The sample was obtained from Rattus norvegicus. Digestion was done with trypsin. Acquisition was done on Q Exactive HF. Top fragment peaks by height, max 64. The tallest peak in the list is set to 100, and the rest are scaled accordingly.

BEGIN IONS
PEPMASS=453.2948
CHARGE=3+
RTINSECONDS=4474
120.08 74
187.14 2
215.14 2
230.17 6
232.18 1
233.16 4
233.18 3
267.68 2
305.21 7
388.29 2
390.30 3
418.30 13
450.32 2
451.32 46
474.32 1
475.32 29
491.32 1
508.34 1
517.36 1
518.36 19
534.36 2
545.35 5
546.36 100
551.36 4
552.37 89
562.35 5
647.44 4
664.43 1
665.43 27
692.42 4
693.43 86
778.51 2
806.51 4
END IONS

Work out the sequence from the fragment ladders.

The neutral mass is 1356.863 Da for the 3+ precursor at m/z 453.2948.

b series, read from the N-terminus, beginning at a proton (1.007):
b1 418.30: +417.29 = L/I with the terminal +304.21
b2 475.32: +57.02 = G
b3 546.36: +71.04 = A
b4 693.43: +147.07 = F
b5 806.51: +113.08 = L/I
What remains between the final b ion and the whole peptide (MH+, less water)? 533.35 = perhaps K(+304.21) + T (order unknown)

The steps fix [TMTpro]-LGAFL(533.35 Da), where a mass stands for residues that they leave open. L = Leu or Ile.

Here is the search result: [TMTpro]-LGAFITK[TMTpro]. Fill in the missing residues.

- TK[TMTpro]: calculated 533.350, observed 533.35
The peptide's calculated mass is 1356.863 Da.

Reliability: confident, 99%
Assignments: y(1)+ 451.32 | y(2)+ 552.37 | b(1)+ 418.30 | b(2)+ 475.32 | b(3)+ 546.36 | b(4)+ 693.43 | b(5)+ 806.51 | y(2)-H2O+ 534.36 | y(2)-H2O++ 267.68 | y(3)-H2O+ 647.44 | a(1)+ 390.30 | a(3)+ 518.36 | a(4)+ 665.43 | a(5)+ 778.51 | int IT-CO 187.14 | int IT 215.14 | imm(F) 120.08 | whole tag 305.21